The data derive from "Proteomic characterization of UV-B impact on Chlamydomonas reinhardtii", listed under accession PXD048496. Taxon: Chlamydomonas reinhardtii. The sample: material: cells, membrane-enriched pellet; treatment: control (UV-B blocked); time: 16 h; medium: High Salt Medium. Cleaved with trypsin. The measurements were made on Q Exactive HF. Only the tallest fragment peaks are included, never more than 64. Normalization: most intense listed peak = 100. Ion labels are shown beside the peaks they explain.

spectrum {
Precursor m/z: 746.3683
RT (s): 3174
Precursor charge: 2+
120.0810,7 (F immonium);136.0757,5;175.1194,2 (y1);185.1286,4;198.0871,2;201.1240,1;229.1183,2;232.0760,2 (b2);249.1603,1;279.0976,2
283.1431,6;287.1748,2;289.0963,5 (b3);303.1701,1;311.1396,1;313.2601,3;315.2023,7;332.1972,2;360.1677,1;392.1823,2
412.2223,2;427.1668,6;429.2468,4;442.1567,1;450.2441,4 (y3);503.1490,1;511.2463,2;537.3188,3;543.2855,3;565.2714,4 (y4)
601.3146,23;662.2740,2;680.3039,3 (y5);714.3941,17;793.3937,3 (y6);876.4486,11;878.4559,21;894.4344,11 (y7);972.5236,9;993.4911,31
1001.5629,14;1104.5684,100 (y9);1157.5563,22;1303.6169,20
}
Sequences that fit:
#1 AC[+57.0215]GVPLTLDDFQR | secure
PTMs: carbamidomethylation on C2; Formula: C64H102N18O21S; Theoretical neutral mass: 1490.7188 Da; Explained intensity: 38%; Bond coverage: 9 of 12; From protein: dihydroxy-acid dehydratase (CHLRE_03g206600v5, A8IX80); Measured neutral mass: 1490.722 Da